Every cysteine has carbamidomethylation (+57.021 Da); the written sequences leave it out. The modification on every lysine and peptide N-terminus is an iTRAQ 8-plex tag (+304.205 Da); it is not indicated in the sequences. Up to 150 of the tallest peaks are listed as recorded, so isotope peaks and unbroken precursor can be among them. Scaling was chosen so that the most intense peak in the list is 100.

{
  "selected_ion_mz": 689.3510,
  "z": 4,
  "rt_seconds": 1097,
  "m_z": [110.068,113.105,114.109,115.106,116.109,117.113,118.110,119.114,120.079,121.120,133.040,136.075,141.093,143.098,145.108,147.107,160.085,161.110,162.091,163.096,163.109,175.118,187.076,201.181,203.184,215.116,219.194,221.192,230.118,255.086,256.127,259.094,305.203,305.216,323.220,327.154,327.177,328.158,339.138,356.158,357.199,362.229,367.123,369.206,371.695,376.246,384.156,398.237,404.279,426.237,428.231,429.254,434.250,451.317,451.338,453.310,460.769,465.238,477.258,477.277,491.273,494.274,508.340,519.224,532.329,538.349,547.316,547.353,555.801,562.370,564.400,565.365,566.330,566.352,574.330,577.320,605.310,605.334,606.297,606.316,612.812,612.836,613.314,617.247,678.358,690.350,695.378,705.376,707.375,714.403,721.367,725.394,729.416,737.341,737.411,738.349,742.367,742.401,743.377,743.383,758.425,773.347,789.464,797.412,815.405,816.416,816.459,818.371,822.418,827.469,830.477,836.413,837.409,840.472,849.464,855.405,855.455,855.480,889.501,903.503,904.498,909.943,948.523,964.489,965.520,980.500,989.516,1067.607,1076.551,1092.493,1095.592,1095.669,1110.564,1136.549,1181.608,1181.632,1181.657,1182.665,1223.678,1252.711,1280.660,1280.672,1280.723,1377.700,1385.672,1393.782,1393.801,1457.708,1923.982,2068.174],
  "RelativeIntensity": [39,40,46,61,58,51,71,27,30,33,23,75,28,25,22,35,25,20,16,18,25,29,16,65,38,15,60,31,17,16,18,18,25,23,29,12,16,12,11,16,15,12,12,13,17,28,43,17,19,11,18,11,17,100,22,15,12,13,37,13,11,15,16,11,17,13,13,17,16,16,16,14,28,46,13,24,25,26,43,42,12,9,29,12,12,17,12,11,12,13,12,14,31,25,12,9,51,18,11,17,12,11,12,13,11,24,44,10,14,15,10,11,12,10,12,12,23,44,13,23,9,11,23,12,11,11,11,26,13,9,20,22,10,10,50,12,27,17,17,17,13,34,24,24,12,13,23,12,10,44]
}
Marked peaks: y1 +K (451.317), y2 +D (566.352), y3 +Y (729.416), b1 +G (362.229), b2 +D (477.258), b3 +Q (605.310), b4 +H (742.367), b4++ (371.695), b5 +L (855.455), b5++ (428.231), b8 +PTG (1110.564), b8++ (555.801), b9 +A (1181.608), b10 +V (1280.672), b11 +I (1393.782), y10-NH3 (1457.708), b12-NH3++ (737.411), a3 (577.320), internal-PTG (256.127), H immonium (110.068), Y immonium (136.075), reporter ion (113.105), reporter ion (114.109), reporter ion (115.106), reporter ion (116.109), reporter ion (117.113), reporter ion (118.110), reporter ion (119.114), reporter ion (121.120), b4 iso1 (743.377)
Interpretation: GDQHLPTGAVIPGNNYSYDK (almost certain)
PTMs: only the fixed ones | Theoretical neutral mass: 2753.4234 Da | Precursor error: -17.6 ppm | Backbone bonds with an ion: 12 of 19 | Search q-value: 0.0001 | Precursor neutral mass: 2753.375 Da | Stretches of unproven order: P6-G8, P12-S17

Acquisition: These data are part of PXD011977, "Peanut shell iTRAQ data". The sample comes from Arachis hypogaea. Protein cleavage by trypsin. Instrument | TripleTOF 5600.